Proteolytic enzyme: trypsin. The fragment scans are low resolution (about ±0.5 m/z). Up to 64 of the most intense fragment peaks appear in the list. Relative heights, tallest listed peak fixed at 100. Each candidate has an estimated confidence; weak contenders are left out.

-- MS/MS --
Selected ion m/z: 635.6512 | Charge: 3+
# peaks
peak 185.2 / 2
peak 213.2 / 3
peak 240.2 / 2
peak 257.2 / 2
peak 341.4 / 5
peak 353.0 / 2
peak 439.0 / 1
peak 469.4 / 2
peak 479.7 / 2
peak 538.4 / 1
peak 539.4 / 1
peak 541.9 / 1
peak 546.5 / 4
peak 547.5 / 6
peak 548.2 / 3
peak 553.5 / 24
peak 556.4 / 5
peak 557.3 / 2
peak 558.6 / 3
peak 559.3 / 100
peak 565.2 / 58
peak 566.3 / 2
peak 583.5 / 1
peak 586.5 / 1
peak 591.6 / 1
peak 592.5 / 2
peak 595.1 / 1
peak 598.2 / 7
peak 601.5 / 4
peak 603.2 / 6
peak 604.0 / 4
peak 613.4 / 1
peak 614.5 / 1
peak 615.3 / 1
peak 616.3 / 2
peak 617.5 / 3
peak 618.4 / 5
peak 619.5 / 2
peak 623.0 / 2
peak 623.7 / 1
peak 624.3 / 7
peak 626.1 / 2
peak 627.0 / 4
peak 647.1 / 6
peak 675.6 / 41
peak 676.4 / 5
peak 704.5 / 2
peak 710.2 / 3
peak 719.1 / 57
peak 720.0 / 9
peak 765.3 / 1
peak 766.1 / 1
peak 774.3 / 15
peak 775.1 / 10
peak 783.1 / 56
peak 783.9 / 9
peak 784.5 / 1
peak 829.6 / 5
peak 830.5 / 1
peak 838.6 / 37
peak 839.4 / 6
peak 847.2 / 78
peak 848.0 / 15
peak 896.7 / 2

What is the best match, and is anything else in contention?
LVQQSGSNSQGDSLSNKR
Est. probability: 99%
Other contenders: n/a

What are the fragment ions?
617.5 is y5; 546.5 is y10++; 603.2 is y11++ +N; 647.1 is y12++ +S; 675.6 is y13++ +G; 719.1 is y14++ +S; 783.1 is y15++ +Q; 847.2 is y16++ +Q; 565.2 is y16+++; 896.7 is y17++ +V; 213.2 is b2 +LV; 341.4 is b3 +Q; 469.4 is b4 +Q; 556.4 is b5 +S; 601.5 is b12++; 774.3 is y15-H2O++ or y15-NH3++; 557.3 is b5 iso1

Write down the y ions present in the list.
y5, y10, y11, y12, y13, y14, y15, y16 and y17.

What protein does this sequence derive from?
Testis-expressed sequence 2 protein (CGI_10025607, K1RZX4), residues 529 to 546; number of other genes with the same peptide: 1.